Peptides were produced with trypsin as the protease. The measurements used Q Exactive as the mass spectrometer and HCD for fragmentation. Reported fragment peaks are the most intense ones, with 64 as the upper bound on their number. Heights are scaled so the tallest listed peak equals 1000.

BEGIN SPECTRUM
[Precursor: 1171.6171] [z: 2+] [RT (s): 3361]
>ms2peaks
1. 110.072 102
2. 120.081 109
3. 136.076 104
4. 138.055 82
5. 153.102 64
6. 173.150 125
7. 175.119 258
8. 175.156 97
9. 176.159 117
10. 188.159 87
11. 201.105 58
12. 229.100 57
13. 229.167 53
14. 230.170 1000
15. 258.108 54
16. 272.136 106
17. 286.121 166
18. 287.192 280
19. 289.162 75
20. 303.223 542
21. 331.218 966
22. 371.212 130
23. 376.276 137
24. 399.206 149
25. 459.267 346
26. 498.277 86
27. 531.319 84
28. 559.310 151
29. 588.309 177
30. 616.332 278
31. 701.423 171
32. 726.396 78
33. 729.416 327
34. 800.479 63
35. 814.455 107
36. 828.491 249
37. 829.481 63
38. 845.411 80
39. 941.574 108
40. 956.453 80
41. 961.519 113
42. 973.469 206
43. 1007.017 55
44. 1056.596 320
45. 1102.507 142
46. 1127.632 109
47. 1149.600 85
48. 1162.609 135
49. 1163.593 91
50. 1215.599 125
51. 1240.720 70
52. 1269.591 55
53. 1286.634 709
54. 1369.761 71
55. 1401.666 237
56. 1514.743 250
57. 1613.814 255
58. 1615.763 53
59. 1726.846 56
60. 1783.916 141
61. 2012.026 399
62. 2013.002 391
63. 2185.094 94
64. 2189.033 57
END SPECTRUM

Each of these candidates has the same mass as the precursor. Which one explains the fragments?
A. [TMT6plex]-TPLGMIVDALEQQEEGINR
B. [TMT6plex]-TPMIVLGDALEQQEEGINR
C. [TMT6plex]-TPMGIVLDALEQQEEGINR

C
Matched b and y ions per candidate: 19 for A, 19 for B and 24 for C.

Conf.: 99%
Fragment matches: y1 (175.119) | internal PM-CO (201.105) | internal PM (229.100) | cleaved tag (230.170) | internal EQ (258.108) | y2-NH3 (272.136) | internal PMG (286.121) | y2 (289.162) | a1 (303.223) | b1 (331.218) | internal PMGI (399.206) | y4 (459.267) | internal PMGIV (498.277) | a3 (531.319) | b3 (559.310) | y5 (588.309) | b4 (616.332) | a5 (701.423) | b5 (729.416) | b6 (828.491) | y7 (845.411) | b7 (941.574) | y8 (973.469) | b8 (1056.596) | y9 (1102.507) | b9 (1127.632) | precursor-H2O^2 (1162.609) | y10 (1215.599) | b10 (1240.720) | y11 (1286.634) | b11 (1369.761) | y12 (1401.666) | y13 (1514.743) | y14 (1613.814) | y16 (1783.916) | y18 (2012.026)